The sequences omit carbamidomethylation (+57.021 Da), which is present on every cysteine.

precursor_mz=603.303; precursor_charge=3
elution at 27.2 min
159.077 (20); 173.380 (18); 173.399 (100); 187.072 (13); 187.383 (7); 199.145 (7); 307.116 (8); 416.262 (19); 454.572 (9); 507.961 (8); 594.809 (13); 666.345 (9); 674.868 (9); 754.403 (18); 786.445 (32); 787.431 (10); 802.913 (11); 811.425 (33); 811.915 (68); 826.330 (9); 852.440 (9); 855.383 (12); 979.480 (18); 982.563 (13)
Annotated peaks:
416.262	y4
786.445	y7 +EQL
982.563	y9 +PV
674.868	y12++ +THQ
811.425	y15++ +DGT
187.072	b2 +GE
826.330	b8
666.345	y12-NH3++
802.913	y15-NH3++
159.077	a2
Interpretation: GEDGTTHQPVEQLAGLR
Est. probability: 0.90
Formula: C75H122N24O28; Explained intensity: 35%; Bonds covered: 5 of 16; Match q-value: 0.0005; Source protein: Transketolase (tkt1, A0A0D8FXP6); Neutral mass: 1806.887 Da

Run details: Taxonomy: Ferrimicrobium acidiphilum DSM 19497. Sample conditions: run type: fraction series; strain: DSM 19497; material: cells; fraction: basic reverse phase fraction 06. The protease used was trypsin. The instrument was Orbitrap Fusion, and the fragmentation method was HCD.